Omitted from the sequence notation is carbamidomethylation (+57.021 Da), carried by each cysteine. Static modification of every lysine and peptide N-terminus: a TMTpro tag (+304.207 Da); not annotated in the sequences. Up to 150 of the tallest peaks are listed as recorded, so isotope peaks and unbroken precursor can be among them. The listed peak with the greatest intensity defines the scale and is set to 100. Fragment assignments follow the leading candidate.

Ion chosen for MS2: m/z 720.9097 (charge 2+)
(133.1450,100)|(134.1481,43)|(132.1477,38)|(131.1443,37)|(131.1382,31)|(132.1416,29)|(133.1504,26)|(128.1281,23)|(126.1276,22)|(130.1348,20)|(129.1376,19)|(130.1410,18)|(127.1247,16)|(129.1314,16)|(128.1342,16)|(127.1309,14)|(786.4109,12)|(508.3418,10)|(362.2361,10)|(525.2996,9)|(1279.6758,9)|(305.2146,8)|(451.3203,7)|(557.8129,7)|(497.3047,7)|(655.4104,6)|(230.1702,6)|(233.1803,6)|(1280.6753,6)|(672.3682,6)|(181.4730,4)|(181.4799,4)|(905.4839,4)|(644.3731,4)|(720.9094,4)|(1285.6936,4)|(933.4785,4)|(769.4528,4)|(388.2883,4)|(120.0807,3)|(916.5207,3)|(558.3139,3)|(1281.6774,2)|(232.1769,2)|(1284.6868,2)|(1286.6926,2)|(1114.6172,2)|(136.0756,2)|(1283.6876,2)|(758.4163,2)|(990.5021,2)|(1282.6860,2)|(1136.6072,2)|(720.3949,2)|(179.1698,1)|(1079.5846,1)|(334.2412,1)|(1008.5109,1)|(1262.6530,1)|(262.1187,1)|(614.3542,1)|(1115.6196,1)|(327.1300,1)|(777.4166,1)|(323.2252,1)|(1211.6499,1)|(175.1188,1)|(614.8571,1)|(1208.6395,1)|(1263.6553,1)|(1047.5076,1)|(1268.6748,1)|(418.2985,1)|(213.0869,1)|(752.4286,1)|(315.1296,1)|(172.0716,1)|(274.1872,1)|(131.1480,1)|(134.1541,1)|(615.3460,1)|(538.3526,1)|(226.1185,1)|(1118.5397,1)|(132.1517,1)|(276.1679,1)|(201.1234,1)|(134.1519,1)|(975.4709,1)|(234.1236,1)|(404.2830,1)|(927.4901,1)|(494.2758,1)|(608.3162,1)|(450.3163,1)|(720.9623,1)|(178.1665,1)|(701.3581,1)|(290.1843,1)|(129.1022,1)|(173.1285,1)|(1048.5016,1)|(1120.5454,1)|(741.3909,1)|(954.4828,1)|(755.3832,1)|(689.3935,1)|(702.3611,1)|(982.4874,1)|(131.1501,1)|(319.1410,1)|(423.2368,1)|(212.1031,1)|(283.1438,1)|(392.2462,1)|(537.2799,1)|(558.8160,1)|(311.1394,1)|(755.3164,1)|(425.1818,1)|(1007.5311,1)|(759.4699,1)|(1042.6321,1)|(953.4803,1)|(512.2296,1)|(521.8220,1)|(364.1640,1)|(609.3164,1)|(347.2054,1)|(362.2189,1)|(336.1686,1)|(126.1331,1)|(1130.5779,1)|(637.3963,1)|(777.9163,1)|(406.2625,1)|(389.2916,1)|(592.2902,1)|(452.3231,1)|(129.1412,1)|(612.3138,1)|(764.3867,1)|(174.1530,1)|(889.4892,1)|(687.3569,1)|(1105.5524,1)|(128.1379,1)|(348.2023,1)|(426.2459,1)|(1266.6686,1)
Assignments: 133.1450 reporter; 134.1481 reporter; 132.1477 reporter; 131.1443 reporter; 131.1382 reporter; 132.1416 reporter; 133.1504 reporter; 128.1281 reporter; 126.1276 reporter; 130.1348 reporter; 129.1376 reporter; 130.1410 reporter; 127.1247 reporter; 129.1314 reporter; 128.1342 reporter; 127.1309 reporter; 786.4109 b4; 508.3418 y2; 362.2361 b1; 525.2996 b2; 305.2146 intact tag; 451.3203 y1; 497.3047 a2; 655.4104 y3; 672.3682 b3; 905.4839 a5; 644.3731 a3; 720.9094 prec^2; 933.4785 b5; 769.4528 y4; 120.0807 imm(F); 916.5207 y5; 136.0756 imm(Y); 758.4163 a4; 990.5021 b6; 1079.5846 y6; 334.2412 a1; 262.1187 FN internal; 752.4286 y4-17; 131.1480 reporter; 134.1541 reporter; 132.1517 reporter; 134.1519 reporter; 234.1236 FN-28 internal; 131.1501 reporter; 319.1410 NFG internal; 283.1438 YF-28 internal; 311.1394 YF internal; 425.1818 YFN internal; 126.1331 reporter; 637.3963 y3-18; 452.3231 y1 isotope; 129.1412 reporter; 128.1379 reporter
Candidates: {"GYFNFGK": 0.99}
Chemical formula: C57[13C]14H103N11[15N]4O16
Calculated mass: 1439.8058 Da
Precursor error: -0.7 ppm
Cleavages seen: 6 of 6
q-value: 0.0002
From protein: Transmembrane protein 87A (Tmem87a, Q8BXN9)
Observed mass: 1439.805 Da
Residues whose order the peaks leave open: none

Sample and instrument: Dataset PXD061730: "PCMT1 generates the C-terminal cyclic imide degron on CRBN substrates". Species in the dataset: Homo sapiens and Mus musculus. Sample conditions: run type: fraction series; material: hippocampus; tmt channels: wild type and Crbn knockout mice (4 each); fraction: 10. The peptides come from proteins digested with trypsin. Mass spectrometer Orbitrap Eclipse, fragmentation HCD.